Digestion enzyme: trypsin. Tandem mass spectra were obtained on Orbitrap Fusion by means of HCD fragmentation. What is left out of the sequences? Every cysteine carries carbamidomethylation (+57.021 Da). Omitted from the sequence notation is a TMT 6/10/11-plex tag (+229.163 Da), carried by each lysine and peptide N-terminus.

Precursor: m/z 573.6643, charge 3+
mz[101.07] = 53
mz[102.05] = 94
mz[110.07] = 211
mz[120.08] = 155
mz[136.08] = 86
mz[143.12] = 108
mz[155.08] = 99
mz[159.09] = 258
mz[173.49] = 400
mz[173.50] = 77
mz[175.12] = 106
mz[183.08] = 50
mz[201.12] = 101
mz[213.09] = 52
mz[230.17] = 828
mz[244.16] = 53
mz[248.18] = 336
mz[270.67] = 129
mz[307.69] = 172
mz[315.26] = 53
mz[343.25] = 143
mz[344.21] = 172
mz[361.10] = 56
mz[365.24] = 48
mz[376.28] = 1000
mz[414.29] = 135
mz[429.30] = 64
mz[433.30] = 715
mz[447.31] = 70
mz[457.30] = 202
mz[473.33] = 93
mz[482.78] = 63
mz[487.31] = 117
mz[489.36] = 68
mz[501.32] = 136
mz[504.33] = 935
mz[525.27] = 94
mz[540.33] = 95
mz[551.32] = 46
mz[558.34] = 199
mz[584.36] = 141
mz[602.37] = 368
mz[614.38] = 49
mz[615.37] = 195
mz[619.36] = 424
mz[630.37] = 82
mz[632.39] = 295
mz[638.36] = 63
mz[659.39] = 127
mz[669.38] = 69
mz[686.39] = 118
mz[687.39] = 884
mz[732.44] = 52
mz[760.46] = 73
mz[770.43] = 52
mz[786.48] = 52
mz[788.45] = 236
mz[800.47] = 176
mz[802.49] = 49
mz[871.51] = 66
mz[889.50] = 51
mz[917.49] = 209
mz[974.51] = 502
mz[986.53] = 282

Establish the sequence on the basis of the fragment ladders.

The precursor ion (m/z 573.6643, charge 3+) has a neutral mass of 1717.971 Da.

y ladder (C-terminus first), start = water + proton (19.018):
y1 376.28: +357.26 = K(+229.16)
y2 433.30: +57.02 = G
y3 504.33: +71.03 = A
y4 632.39: +128.06 = Q
y6 802.49: +170.10 = a gap that may be A + V, or G + L/I (this step gives no order)
Beyond the last y ion, up to the whole peptide (MH+): 916.49 = a gap, left open

b ions, from the N-terminus, starting at a proton (1.007):
b1 343.25: +342.24 = L/I with the terminal +229.16
b2 414.29: +71.04 = A
b3 501.32: +87.03 = S
b4 602.37: +101.05 = T
b5 788.45: +186.08 = W
b6 917.49: +129.04 = E
b7 974.51: +57.02 = G

b 974.51 plus y 632.39 differs from the neutral mass plus two protons by 113.09 = L/I

The peptide LASTWEGIQAGK is the match, with a theoretical mass of 1717.977 Da. Telling L from I takes more than these masses.

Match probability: 99%
What each peak is: 101.07 -> Imm-Q | 102.05 -> Imm-E | 159.09 -> Imm-W | 230.17 -> cleaved tag | 244.16 -> y3-17^2+ | 315.26 -> a1 | 343.25 -> b1 | 376.28 -> y1 | 414.29 -> b2 | 433.30 -> y2 | 473.33 -> a3 | 487.31 -> y3-17 | 501.32 -> b3 | 504.33 -> y3 | 584.36 -> b4-18 | 602.37 -> b4 | 614.38 -> y4-18 | 615.37 -> y4-17 | 632.39 -> y4 | 760.46 -> a5 | 770.43 -> b5-18 | 788.45 -> b5 | 802.49 -> y6 | 889.50 -> a6 | 917.49 -> b6 | 974.51 -> b7